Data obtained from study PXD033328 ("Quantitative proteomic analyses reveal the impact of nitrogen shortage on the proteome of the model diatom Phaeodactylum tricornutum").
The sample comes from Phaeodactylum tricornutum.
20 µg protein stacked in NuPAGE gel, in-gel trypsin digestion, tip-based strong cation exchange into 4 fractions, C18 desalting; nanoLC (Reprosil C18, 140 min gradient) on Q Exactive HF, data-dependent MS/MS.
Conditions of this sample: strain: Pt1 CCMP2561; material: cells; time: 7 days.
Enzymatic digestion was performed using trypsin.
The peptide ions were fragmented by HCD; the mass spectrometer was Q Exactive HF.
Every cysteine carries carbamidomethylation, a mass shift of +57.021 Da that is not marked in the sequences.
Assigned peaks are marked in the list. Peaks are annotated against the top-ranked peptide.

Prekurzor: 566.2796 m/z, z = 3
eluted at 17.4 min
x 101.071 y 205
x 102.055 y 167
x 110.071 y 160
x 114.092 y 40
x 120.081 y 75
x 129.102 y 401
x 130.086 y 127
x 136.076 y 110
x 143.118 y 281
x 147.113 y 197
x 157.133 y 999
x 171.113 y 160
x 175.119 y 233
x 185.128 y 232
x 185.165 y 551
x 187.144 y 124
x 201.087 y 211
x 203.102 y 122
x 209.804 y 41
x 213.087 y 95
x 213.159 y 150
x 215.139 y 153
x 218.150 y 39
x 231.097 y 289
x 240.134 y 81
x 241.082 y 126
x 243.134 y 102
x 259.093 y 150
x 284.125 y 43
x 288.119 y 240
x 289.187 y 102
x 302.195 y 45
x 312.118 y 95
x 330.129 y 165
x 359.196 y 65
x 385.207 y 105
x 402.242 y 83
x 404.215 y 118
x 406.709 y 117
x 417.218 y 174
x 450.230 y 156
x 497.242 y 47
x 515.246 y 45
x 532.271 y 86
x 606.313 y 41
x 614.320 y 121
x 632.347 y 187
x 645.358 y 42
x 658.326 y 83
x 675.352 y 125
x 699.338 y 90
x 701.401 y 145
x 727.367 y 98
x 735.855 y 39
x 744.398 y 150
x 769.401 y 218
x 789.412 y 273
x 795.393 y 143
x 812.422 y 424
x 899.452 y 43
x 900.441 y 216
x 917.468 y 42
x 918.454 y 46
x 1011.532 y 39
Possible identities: no reliable match